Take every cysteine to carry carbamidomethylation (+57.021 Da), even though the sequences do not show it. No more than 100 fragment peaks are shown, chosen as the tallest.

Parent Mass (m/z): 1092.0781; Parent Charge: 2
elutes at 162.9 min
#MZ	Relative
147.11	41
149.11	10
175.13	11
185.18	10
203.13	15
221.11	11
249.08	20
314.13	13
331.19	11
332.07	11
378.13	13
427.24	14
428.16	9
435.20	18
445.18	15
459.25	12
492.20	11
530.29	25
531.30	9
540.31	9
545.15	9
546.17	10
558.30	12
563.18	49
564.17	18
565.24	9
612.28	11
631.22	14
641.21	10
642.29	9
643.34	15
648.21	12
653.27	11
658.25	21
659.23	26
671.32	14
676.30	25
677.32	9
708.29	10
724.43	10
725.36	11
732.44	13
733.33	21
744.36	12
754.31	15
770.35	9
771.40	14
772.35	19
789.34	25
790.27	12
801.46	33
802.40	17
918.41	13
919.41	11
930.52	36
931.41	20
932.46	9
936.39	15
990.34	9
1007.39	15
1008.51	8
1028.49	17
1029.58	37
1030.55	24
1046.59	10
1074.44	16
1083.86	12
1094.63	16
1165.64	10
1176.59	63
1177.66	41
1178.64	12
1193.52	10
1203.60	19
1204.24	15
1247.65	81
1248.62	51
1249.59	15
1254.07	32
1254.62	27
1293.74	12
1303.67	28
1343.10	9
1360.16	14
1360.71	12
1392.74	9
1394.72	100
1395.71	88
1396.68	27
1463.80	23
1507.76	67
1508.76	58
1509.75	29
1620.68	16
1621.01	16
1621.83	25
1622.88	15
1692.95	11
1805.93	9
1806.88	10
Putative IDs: {"M[Oxidation]TENALLFAFVEGTLAQAIK": "very strong, 99%"}
Chemical formula: C99H159N23O30S
Monoisotopic mass: 2182.1344 Da
Error: +3.3 ppm
Backbone bonds with an ion: 17 of 19
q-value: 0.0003
Species: Mus musculus
Marked peaks:
1394.72 → y13
1395.71 → y13 iso1
1247.65 → y12
1507.76 → y14
1176.59 → y11
1508.76 → y14 iso1
1248.62 → y12 iso1
563.18 → b5
147.11 → y1
1177.66 → y11 iso1
1029.58 → y10
930.52 → y9
801.46 → y8
659.23 → b6-NH3
676.30 → b6
530.29 → y5
789.34 → b7
1030.55 → y10 iso1
658.25 → b6-H2O
931.41 → y9 iso1
249.08 → b2
772.35 → b7-NH3
564.17 → b5 iso1
802.40 → y8 iso1
1621.01 → y15
936.39 → b8
1007.39 → b9
643.34 → y6
771.40 → b7-H2O
918.41 → b8-H2O
378.13 → b3
459.25 → y4
790.27 → b7 iso1
744.36 → y7
648.21 → a6
221.11 → a2
331.19 → y3
492.20 → b4
546.17 → b5-NH3
1806.88 → y17 iso1
531.30 → y5 iso1
545.15 → b5-H2O
1805.93 → y17
677.32 → b6 iso1
990.34 → b9-NH3
1008.51 → b9 iso1

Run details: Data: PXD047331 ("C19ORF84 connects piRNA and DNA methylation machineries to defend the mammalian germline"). Species sampled: Mus musculus. The sample was digested using trypsin. Instrument: Orbitrap Fusion Lumos; fragmentation: HCD. The fragment scans are low resolution (about ±0.5 m/z).